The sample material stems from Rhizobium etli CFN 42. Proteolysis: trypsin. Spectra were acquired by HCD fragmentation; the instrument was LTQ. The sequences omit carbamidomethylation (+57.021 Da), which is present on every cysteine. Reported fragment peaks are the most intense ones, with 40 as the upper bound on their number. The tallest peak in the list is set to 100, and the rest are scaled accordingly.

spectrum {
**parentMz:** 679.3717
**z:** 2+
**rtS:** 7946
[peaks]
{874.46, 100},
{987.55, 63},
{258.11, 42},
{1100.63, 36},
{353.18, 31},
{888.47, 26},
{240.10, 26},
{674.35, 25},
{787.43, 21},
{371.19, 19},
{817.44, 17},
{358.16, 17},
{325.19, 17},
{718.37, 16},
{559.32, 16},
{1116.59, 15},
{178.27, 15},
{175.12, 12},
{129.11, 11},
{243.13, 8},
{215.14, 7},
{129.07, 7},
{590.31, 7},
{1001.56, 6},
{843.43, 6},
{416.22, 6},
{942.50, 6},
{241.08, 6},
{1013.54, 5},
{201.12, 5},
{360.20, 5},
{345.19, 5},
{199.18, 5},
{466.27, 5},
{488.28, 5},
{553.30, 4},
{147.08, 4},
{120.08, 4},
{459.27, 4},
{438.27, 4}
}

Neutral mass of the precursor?
Neutral mass: 1356.729 Da; formula: (m/z − 1.00728) × 2.

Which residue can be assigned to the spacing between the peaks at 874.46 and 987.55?
That is a gap of 113.09, so it matches leucine or isoleucine (L/I) (residue mass 113.08).

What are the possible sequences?
EQIISIDAALER, probability 99%

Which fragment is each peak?
175.12 → y(1)+
201.12 → int. IS
240.10 → b(2)-H2O+
241.08 → b(2)-NH3+
258.11 → b(2)+
353.18 → b(3)-H2O+
371.19 → b(3)+
466.27 → b(4)-H2O+
488.28 → y(4)+
553.30 → b(5)-H2O+
559.32 → y(5)+
674.35 → y(6)+
787.43 → y(7)+
874.46 → y(8)+
987.55 → y(9)+
1100.63 → y(10)+
Looks chimeric with: LEDIAVQMVAGGR [z=2] - b(2)+ 243.13, b(3)+ 358.16, y(4)+ 360.20, y(5)+ 459.27, y(6)+ 590.31, y(7)+ 718.37, y(8)+ 817.44, y(9)+ 888.47, y(10)+ 1001.56, y(11)+ 1116.59